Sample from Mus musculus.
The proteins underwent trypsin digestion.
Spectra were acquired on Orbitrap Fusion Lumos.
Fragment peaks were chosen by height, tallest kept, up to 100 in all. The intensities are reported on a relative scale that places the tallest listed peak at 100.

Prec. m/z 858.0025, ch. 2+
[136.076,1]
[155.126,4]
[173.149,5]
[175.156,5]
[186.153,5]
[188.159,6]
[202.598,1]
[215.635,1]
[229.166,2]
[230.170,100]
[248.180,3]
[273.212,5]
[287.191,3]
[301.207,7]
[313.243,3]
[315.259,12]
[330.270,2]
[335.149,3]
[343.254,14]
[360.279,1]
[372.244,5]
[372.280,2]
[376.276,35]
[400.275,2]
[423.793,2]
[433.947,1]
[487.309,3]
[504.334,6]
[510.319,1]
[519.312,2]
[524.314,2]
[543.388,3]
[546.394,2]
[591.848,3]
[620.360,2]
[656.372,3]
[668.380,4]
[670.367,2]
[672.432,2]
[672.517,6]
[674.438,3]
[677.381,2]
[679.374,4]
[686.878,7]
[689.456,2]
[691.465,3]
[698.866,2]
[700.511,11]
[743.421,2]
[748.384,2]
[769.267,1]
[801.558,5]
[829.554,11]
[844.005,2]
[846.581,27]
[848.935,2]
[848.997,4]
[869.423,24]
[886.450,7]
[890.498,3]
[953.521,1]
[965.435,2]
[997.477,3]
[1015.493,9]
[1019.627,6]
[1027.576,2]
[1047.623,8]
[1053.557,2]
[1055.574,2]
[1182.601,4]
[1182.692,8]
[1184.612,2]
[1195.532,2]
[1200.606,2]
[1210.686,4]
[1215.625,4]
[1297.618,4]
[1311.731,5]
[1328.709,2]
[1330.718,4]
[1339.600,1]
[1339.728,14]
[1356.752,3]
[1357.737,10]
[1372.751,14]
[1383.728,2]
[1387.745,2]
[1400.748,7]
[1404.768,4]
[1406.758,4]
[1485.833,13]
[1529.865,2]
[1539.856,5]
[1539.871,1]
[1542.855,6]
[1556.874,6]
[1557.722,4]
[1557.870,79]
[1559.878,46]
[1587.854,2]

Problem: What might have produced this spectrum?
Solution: [+229.1629]-IK[+229.1629]EW[+31.9898]YEK[+229.1629]
ID confidence: 90%

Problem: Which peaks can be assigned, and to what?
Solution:
376.276  y1
668.380  y3
886.450  y4
1015.493  y5
1372.751  y6
686.878  y6²⁺
343.254  b1
700.511  b2
829.554  b3
1047.623  b4
524.314  b4²⁺
1210.686  b5
1339.728  b6
670.367  b6²⁺
487.309  y2-H2O
869.423  y4-NH3
997.477  y5-H2O
315.259  a1
672.517  a2
801.558  a3
1019.627  a4
1182.692  a5
1311.731  a6
848.997  parent-H2O²⁺
136.076  imm(Y)
230.170  intact tag

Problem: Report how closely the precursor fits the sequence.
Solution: Error -0.3 ppm vs. calculated m/z 858.0028.